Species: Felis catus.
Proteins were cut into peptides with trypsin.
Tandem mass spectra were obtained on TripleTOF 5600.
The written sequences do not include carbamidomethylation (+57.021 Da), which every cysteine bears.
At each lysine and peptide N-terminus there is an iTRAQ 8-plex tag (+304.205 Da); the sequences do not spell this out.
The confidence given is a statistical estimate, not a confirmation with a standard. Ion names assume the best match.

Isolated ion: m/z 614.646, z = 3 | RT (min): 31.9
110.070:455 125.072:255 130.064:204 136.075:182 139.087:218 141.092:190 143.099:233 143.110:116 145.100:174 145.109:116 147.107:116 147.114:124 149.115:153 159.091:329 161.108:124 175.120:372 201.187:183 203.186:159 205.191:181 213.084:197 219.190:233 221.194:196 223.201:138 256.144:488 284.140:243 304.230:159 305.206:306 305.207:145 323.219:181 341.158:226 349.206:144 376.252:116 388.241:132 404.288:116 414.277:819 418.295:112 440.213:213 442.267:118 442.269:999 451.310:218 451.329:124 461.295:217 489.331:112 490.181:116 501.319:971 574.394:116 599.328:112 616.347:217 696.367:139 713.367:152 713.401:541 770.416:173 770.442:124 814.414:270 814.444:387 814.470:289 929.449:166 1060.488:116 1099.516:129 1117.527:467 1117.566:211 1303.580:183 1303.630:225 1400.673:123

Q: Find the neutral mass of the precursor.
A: 1840.916 Da, obtained as 3 × (m/z − 1.00728).

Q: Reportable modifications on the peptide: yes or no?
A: No reportable modification.

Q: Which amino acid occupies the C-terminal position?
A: That is arginine (R).

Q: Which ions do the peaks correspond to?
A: 175.120 [y1 +R], 501.319 [y4 +LNV], 616.347 [y5 +D], 713.401 [y6 +P], 814.444 [y7 +T], 1060.488 [y9 +MD], 1117.527 [y10 +G], 1303.630 [y11 +W], 1400.673 [y12 +P], 442.269 [b1 +H], 599.328 [y5-NH3], 696.367 [y6-NH3], 1099.516 [y10-H2O], 414.277 [a1], 256.144 [int(PW-CO)], 284.140 [int(PW)], 440.213 [int(PDLN)], 490.181 [int(WGMD)], 110.070 [Imm-H], 159.091 [Imm-W]

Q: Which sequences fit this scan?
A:
  HPWGMDTPDLNVR, 0.99

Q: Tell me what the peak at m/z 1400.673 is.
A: The peak at m/z 1400.673 is y12: the last 12 residues (PWGMDTPDLNVR), charge 1+.

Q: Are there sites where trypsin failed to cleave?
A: No missed cleavages.